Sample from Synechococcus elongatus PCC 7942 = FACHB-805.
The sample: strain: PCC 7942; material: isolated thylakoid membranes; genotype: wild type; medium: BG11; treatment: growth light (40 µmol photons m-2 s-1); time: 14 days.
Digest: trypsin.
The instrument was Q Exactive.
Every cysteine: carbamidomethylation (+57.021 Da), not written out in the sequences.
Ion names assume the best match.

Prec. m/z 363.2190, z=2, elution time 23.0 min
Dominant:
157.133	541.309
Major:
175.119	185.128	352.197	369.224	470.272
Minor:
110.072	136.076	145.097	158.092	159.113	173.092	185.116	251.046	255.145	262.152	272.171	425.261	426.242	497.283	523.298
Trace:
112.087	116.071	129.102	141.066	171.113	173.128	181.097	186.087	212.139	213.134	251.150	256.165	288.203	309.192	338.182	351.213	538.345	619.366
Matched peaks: 175.119 y1; 272.171 y2; 369.224 y3; 470.272 y4; 541.309 y5; 185.128 b2; 256.165 b3; 158.092 y1-NH3; 255.145 y2-NH3; 351.213 y3-H2O; 352.197 y3-NH3; 523.298 y5-H2O; 262.152 y5-H2O²⁺; 157.133 a2; 145.097 int AT-CO; 173.092 int AT; 112.087 immonium R-NH3
Best match: ALATPPR (prob. 99%)
Modified residues: none | From protein: Photosystem II extrinsic protein V (psbV, Q31LM9) | Neutral mass: 724.423 Da | Termini: one end was not made by the enzyme